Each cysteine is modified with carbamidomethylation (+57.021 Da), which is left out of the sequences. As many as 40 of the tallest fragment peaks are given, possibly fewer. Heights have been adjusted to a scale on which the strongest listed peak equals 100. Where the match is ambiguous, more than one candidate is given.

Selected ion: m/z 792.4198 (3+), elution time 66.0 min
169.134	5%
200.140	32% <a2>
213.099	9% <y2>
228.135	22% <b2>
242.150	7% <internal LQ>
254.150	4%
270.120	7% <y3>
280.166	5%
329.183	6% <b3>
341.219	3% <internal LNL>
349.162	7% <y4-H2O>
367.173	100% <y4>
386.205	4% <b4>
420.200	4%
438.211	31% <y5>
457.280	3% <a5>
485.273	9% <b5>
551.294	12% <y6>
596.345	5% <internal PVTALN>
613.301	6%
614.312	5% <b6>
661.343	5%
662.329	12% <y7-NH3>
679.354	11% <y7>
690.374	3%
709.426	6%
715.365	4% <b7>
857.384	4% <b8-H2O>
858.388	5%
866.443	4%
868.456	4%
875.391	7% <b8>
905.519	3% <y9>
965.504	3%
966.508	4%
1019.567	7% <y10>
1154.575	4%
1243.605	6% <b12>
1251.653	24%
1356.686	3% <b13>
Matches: {"NITGVETCPVTALNLLQLAPGGH": "99%"}
Molecular formula: C103H171N29O33S
Matched intensity: 79%
Bonds covered: 16 of 22
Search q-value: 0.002
Neutral mass: 2374.238 Da
Order not shown by the fragments: N1-I2, P9-A12, G22-H23

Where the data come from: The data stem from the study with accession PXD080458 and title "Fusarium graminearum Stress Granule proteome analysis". Sample: Fusarium graminearum. Recorded for this sample: extract: stress granule-enriched fraction. Digestion protease: trypsin. MS/MS acquired on Q Exactive.